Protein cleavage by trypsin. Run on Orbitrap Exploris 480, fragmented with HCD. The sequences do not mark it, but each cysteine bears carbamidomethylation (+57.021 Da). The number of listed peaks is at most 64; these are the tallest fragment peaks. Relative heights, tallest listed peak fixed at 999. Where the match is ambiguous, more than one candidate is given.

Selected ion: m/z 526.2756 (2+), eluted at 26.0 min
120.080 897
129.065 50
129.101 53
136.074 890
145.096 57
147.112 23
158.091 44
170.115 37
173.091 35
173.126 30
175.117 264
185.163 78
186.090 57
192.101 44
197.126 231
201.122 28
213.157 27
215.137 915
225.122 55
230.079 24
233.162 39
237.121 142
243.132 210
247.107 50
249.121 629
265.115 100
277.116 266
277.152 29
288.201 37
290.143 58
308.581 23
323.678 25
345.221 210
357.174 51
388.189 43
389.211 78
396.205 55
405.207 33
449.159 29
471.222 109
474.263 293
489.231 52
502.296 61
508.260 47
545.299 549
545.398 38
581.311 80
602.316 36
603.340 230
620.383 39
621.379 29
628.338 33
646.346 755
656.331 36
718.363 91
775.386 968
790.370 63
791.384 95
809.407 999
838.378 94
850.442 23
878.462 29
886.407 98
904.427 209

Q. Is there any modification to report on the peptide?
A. No, there is none to report.

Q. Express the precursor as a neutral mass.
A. 1050.537 Da. Working: subtract the proton mass 1.00728 from the m/z, then multiply by 2.

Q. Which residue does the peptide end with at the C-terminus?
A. Arginine, i.e. R.

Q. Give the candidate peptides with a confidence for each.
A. EIYTAEGLR
Certainty: secure
Competing matches: none

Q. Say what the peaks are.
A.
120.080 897 ?
129.065 50 ?
129.101 53 ?
136.074 890 imm. Y
145.096 57 int(TA-CO)
147.112 23 ?
158.091 44 y1-NH3
170.115 37 ?
173.091 35 int(TA)
173.126 30 ?
175.117 264 y1
185.163 78 ?
186.090 57 ?
192.101 44 ?
197.126 231 ?
201.122 28 ?
213.157 27 ?
215.137 915 a2
225.122 55 b2-H2O
230.079 24 ?
233.162 39 ?
237.121 142 int(YT-CO)
243.132 210 b2
247.107 50 int(YT-H2O)
249.121 629 ?
265.115 100 int(YT)
277.116 266 ?
277.152 29 int(IY)
288.201 37 y2
290.143 58 ?
308.581 23 ?
323.678 25 y6 2+
345.221 210 y3
357.174 51 ?
388.189 43 ?
389.211 78 ?
396.205 55 y7-H2O 2+
405.207 33 y7 2+
449.159 29 ?
471.222 109 ?
474.263 293 y4
489.231 52 b4-H2O
502.296 61 ?
508.260 47 ?
545.299 549 y5
545.398 38 ?
581.311 80 ?
602.316 36 ?
603.340 230 ?
620.383 39 ?
621.379 29 ?
628.338 33 y6-H2O
646.346 755 y6
656.331 36 ?
718.363 91 ?
775.386 968 ?
790.370 63 ?
791.384 95 ?
809.407 999 y7
838.378 94 ?
850.442 23 ?
878.462 29 ?
886.407 98 ?
904.427 209 ?

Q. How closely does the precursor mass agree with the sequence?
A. m/z (calc) = 526.2746; error = +2.0 ppm.

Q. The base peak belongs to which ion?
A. Identity of m/z 809.407: y7 - the last 7 residues (YTAEGLR), charge 1+.